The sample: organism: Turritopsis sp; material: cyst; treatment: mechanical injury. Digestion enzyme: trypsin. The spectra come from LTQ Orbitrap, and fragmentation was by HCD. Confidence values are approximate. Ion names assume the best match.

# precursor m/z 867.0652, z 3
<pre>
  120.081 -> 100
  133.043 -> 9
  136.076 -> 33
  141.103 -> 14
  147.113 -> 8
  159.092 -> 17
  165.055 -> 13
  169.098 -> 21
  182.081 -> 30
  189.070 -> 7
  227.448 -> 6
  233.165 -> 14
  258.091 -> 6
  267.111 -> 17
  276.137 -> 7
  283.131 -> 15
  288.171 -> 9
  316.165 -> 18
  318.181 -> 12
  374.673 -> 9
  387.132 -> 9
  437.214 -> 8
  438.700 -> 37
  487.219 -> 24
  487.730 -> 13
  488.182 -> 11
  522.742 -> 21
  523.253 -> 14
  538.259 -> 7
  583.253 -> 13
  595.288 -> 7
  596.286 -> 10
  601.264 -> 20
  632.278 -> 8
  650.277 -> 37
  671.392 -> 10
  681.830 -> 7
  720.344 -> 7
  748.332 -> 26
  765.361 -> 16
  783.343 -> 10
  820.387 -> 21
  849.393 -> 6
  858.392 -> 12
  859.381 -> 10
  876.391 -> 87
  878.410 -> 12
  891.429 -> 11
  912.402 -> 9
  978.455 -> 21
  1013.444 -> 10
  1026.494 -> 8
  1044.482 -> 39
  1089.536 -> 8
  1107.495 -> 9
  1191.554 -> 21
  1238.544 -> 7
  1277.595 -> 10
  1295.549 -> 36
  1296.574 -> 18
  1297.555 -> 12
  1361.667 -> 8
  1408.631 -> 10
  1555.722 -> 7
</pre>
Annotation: y1 +Y at 182.081, y2 +T at 283.131, y5 +HET at 650.277, y7 +GI at 820.387, y8 +A at 891.429, y11 +M(ox)EA at 1238.544, y12 +G at 1295.549, b2 +C(cam)P at 258.091, b3 +E at 387.132, b12 at 1361.667, y5-H2O at 632.278, y8-H2O++ at 437.214, a1 at 133.043, imm(F) at 120.081, imm(Y) at 136.076
Ranking:
* C(cam)PEVLFQPSFVGM(ox)EAAGIHETTY, 0.90
Calculated mass: 2598.1771 Da | Precursor mass error: -1.3 ppm | Matched intensity: 32% | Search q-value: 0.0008 | Termini: one end was not made by the enzyme | Order not shown by the fragments: C1-P2, V4-V11, M13-A15, G17-I18, H19-T21